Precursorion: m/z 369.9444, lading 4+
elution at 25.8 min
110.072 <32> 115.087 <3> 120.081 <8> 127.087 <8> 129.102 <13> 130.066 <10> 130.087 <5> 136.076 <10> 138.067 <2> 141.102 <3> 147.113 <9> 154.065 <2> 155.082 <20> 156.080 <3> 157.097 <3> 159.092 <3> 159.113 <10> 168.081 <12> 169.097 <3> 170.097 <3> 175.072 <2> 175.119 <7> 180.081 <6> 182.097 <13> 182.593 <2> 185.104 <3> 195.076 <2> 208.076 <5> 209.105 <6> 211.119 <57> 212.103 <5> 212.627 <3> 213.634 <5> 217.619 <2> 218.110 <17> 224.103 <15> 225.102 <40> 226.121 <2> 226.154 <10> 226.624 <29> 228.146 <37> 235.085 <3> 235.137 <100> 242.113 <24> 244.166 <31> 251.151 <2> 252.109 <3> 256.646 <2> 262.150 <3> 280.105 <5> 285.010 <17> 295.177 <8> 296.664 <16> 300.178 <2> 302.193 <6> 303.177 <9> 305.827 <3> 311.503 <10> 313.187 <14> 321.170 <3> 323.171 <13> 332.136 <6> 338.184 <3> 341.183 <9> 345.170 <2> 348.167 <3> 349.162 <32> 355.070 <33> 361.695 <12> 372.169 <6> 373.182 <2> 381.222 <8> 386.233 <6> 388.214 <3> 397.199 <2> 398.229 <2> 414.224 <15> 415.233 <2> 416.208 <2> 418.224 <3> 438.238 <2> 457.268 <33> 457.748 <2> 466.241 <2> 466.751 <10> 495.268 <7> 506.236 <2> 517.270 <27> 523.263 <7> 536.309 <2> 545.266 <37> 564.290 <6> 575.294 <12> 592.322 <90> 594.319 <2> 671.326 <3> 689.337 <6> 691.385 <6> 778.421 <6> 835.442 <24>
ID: ARWMPGSVPNHPK
Posterior probability: 0.99
Not ruled out: -
Elemental formula: C66H101N21O16S | Calculated mass: 1475.7456 Da | Share of listed intensity explained: 50% | Backbone bonds with an ion: 11 of 12 | Taxon: Homo sapiens | Observed mass: 1475.748 Da
Marked peaks: 110.07 -> imm. H, 129.10 -> y1-H2O, 130.09 -> y1-NH3, 147.11 -> y1, 159.09 -> imm. W, 211.12 -> b2-NH3, 224.10 -> int. PGS-H2O, 226.15 -> y2-H2O, 228.15 -> b2, 242.11 -> int. PGS, 244.17 -> y2, 296.66 -> y5++, 311.50 -> y9+++, 341.18 -> int. PGSV, 349.16 -> int. PNH, 381.22 -> y3, 386.23 -> a3, 397.20 -> b3-NH3, 414.22 -> b3, 418.22 -> y8++, 438.24 -> int. PGSVP, 457.75 -> y9-H2O++, 466.75 -> y9++, 495.27 -> y4, 517.27 -> a4, 523.26 -> y10-H2O++, 545.27 -> b4, 575.29 -> y5-NH3, 592.32 -> y5, 691.39 -> y6, 778.42 -> y7, 835.44 -> y8

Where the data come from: The sample derives from Homo sapiens. Protease used: trypsin. Fragmentation technique: HCD.